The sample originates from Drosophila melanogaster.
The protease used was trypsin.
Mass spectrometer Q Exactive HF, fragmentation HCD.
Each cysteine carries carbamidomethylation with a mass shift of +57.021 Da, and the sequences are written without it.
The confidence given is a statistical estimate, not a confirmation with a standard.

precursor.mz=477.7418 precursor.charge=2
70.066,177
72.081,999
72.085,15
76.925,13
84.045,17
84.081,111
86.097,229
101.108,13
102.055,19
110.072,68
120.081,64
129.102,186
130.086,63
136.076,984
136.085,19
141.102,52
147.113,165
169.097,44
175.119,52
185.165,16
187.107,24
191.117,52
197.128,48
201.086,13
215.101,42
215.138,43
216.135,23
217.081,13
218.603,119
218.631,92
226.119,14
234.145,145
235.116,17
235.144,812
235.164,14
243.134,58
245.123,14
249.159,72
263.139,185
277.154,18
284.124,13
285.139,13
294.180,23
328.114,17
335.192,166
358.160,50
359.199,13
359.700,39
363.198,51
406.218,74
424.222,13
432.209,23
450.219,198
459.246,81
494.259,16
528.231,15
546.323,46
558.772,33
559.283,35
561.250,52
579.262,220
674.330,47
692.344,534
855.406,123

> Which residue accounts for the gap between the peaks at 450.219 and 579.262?
Subtraction gives 129.043, which matches the residue mass of glutamate (E) (129.043).

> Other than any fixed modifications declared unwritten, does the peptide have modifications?
No, none.

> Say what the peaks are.
72.08 = Imm-V, 84.05 = Imm-E-H2O, 84.08 = Imm-K-NH3, 86.10 = Imm-L/I, 101.11 = Imm-K, 102.06 = Imm-E, 129.10 = y1-H2O, 130.09 = y1-NH3, 136.08 = Imm-Y, 147.11 = y1, 215.14 = internal-LE-CO, 216.14 = y2-H2O, 217.08 = internal-DT, 234.15 = y2, 235.14 = a2, 243.13 = internal-LE, 249.16 = internal-YL-CO, 263.14 = b2, 277.15 = internal-YL, 335.19 = y3, 358.16 = internal-LED, 432.21 = y4-H2O, 450.22 = y4, 561.25 = y5-H2O, 579.26 = y5, 674.33 = y6-H2O, 692.34 = y6, 855.41 = y7

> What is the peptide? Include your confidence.
* VYLEDTSK - 99%

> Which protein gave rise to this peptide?
ORF (ORF, Q8I7Q1), residues 142 to 149.

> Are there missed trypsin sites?
Zero missed sites.

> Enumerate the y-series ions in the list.
y1, y2, y3, y4, y5, y6 and y7.